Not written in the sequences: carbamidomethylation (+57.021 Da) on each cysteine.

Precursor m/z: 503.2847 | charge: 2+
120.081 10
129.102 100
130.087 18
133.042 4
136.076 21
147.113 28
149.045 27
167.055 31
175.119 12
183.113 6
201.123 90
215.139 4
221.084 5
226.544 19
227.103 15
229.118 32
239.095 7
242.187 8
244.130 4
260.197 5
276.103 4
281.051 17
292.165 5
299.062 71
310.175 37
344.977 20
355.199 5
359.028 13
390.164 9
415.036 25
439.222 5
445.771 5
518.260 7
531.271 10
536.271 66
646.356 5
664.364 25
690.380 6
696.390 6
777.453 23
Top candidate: DLLKPEYK
Assignment confidence: very strong
Mods: none
Formula: C47H76N10O14
Calculated monoisotopic mass: 1004.5542 Da
Mass error: +0.6 ppm
Share of listed intensity explained: 63%
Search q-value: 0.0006
Protein match: Thiamine ABC transporter substrate-binding protein (CBS1_09250, A0ABX5QUD6)
Position in protein: 143-150
Organism: Fervidobacterium changbaicum
Measured neutral mass: 1004.555 Da
Stretches of unproven order: none
Ion assignments: 147.113 = y1, 310.175 = y2, 439.222 = y3, 536.271 = y4, 664.364 = y5, 777.453 = y6, 445.771 = y7^2, 229.118 = b2, 696.390 = b6, 129.102 = y1-18, 130.087 = y1-17, 292.165 = y2-18, 518.260 = y4-18, 646.356 = y5-18, 201.123 = a2, 227.103 = int(PE), 242.187 = int(LK), 355.199 = int(KPE), 390.164 = int(PEY), 136.076 = Y immonium

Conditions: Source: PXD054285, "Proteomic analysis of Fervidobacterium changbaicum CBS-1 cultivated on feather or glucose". The sample was obtained from Fervidobacterium changbaicum. Conditions of this sample: strain: CBS-1; genome: CP026721. The protease here was trypsin. The spectra were recorded on Orbitrap Exploris 480.